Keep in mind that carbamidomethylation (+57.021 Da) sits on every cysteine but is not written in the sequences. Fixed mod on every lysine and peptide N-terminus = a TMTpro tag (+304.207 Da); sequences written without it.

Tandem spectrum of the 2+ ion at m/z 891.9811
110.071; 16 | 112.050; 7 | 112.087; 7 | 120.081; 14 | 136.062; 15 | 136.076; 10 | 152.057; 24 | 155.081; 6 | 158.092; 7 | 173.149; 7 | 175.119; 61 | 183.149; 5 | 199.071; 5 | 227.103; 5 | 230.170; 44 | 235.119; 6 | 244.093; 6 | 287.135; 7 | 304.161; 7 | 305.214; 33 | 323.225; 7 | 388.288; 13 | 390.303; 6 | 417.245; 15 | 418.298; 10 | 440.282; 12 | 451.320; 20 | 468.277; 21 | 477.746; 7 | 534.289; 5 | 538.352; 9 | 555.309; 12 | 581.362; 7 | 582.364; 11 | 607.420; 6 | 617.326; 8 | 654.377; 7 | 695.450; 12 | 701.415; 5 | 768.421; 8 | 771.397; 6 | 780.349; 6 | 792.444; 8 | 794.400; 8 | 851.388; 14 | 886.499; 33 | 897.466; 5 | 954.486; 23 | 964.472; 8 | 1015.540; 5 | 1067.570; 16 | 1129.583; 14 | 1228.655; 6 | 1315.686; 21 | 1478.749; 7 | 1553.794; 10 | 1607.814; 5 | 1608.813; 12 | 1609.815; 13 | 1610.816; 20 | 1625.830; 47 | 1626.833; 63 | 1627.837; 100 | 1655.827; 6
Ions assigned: y(1) (175.119) | y(2) (304.161) | y(3) (417.245) | y(5) (617.326) | y(8) (886.499) | y(9) (1015.540) | y(10) (1129.583) | y(11) (1228.655) | y(12) (1315.686) | b(1) (468.277) | b(2) (555.309) | b(3) (654.377) | b(4) (768.421) | b(5) (897.466) | b(6) (954.486) | b(7) (1067.570) | y(1)-NH3 (158.092) | y(2)-NH3 (287.135) | a(1) (440.282) | R-NH3 immonium (112.087) | Y immonium (136.076) | cleaved tag (305.214)
Interpretation: YSVNEGLVAEIER
Reliability: 0.99
Elemental formula: C72[13C]7H128N18[15N]2O26
Calculated monoisotopic mass: 1781.9484 Da
Error: -0.4 ppm
Bonds covered: 11 of 12
Protein: Protein NEDD1 (NEDD1, Q8NHV4)
Species: Homo sapiens
Neutral mass: 1781.948 Da
Residues the ladder does not order: A9-E10

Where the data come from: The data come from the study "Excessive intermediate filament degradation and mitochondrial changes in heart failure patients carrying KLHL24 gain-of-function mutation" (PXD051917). The sample was prepared from Homo sapiens. The enzyme used for digestion was trypsin. Acquired on Orbitrap Exploris 480 with HCD.